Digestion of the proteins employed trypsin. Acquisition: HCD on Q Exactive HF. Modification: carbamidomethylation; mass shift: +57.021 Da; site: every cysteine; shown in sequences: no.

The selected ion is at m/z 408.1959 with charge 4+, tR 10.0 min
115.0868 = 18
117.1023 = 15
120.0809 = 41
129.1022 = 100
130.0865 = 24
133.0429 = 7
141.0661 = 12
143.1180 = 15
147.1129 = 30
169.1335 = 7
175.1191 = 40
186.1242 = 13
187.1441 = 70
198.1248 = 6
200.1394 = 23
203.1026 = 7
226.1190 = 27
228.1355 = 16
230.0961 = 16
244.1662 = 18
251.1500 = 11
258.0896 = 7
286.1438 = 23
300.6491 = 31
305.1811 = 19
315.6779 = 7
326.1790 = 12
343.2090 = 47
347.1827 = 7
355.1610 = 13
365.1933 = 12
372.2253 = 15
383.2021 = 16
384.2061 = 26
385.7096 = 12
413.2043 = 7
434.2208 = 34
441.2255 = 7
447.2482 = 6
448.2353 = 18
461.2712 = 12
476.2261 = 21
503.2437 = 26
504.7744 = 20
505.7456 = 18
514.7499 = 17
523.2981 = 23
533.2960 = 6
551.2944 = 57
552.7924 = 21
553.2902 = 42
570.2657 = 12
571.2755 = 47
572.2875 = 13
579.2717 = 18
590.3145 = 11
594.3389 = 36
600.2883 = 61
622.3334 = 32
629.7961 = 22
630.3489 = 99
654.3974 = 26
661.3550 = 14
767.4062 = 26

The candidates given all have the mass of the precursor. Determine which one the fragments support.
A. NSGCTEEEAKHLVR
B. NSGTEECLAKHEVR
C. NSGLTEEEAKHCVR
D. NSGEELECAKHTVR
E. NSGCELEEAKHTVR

C (NSGLTEEEAKHCVR).

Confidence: 99%
Marked peaks:
| m/z | ion |
|---|---|
| 175.1191 | y1 |
| 434.2208 | y3 |
| 571.2755 | y4 |
| 286.1438 | y4++ |
| 385.7096 | y6++ |
| 514.7499 | y8++ |
| 579.2717 | y9++ |
| 629.7961 | y10++ |
| 441.2255 | y7-H2O++ |
| 505.7456 | y8-H2O++ |
| 570.2657 | y9-H2O++ |
| 355.1610 | b4-NH3 |
| 133.0429 | imm(C(cam)) |